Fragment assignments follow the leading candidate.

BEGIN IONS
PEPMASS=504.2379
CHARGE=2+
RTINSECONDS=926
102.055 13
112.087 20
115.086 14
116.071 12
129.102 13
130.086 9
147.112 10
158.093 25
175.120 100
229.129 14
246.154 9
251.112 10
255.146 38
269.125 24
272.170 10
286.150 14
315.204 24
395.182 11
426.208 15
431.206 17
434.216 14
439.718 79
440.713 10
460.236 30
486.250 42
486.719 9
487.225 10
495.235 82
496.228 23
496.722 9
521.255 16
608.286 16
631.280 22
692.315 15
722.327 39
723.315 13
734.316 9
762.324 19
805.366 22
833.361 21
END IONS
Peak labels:
y_1 +R 175.120
y_2 +A 246.154
y_4 +GM 434.216
y_5 +S 521.255
y_6 +S 608.286
y_7 +N 722.327
y_8 2+ +R 439.718
b_2 +ER 286.150
b_4 +NS 487.225
b_6 +SG 631.280
b_7 +M 762.324
b_8 +A 833.361
y_1-NH3 158.093
y_2-NH3 229.129
y_8-NH3 2+ 431.206
b_2-NH3 269.125
a_1 102.055
a_8 805.366
precursor-H2O 2+ 495.235
Imm-R-NH3 112.087
Candidate: ERNSSGMAR (high)
Modified residues: none
Chemical formula: C37H66N16O15S
Calculated monoisotopic mass: 1006.4614 Da
Backbone bonds with an ion: 8 of 8
Protein match: Protein DEK (DEK, P35659)
Location: 207-215
Precursor neutral mass: 1006.461 Da

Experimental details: Species: Homo sapiens. Recorded for this sample: material: cells; extract: HLA class I bound peptides (immunoprecipitation); fraction: SCX fraction 2. Precursors were fragmented using HCD.